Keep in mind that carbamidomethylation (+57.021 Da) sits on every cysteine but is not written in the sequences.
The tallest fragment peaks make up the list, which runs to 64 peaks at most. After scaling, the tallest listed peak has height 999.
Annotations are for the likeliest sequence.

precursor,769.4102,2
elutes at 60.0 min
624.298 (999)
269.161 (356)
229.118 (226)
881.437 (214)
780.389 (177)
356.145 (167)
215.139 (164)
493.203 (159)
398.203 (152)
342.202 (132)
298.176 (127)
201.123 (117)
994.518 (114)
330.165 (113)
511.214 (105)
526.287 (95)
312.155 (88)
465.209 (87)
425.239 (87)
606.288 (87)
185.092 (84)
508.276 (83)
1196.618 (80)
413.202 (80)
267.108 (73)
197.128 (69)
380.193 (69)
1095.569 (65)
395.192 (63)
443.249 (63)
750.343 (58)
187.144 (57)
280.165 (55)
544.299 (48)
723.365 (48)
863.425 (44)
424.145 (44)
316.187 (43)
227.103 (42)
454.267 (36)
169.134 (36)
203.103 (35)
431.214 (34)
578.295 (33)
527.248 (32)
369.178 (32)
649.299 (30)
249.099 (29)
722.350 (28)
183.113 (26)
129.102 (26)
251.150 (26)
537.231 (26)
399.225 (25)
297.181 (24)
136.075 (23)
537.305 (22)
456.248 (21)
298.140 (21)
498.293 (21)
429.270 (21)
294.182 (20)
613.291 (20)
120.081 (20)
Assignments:
- 269.161: y2 +HI
- 398.203: y3 +E
- 527.248: y4 +E
- 624.298: y5 +P
- 723.365: y6 +V
- 780.389: y7 +G
- 881.437: y8 +T
- 994.518: y9 +L
- 1095.569: y10 +T
- 1196.618: y11 +T
- 229.118: b2 +LD
- 342.202: b3 +I
- 443.249: b4 +T
- 544.299: b5 +T
- 251.150: y2-H2O
- 380.193: y3-H2O
- 606.288: y5-H2O
- 863.425: y8-H2O
- 425.239: b4-H2O
- 526.287: b5-H2O
- 201.123: a2
- 169.134: int VP-CO
- 185.092: int TT-H2O
- 187.144: int IT-CO
- 197.128: int VP
- 203.103: int TT
- 215.139: int IT
- 227.103: int PE
- 249.099: int EH-H2O
- 267.108: int EH
- 298.176: int ITT-H2O
- 312.155: int DIT-H2O
- 316.187: int ITT
- 330.165: int DIT
- 356.145: int PEE
- 429.270: int ITTL
- 431.214: int DITT
- 493.203: int PEEH
First choice: LDITTLTGVPEEHI
Match confidence: 99%
Modified residues: none
Calculated monoisotopic mass: 1536.8035 Da
Precursor error: +1.5 ppm
Matched intensity: 82%
Cleavages seen: 11 of 13
Taxon: Homo sapiens
Precursor neutral mass: 1536.806 Da
Order not fixed by the main ion series: L1-D2, H13-I14

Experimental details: The specimen is from Homo sapiens. The sample: clinical group: histologically normal; time: adult; material: monocytes; extract: basic reversed-phase peptide fractionation; method: basic reversed-phase fractionation, LTQ Orbitrap Elite; fraction: 15. Fragmentation | HCD.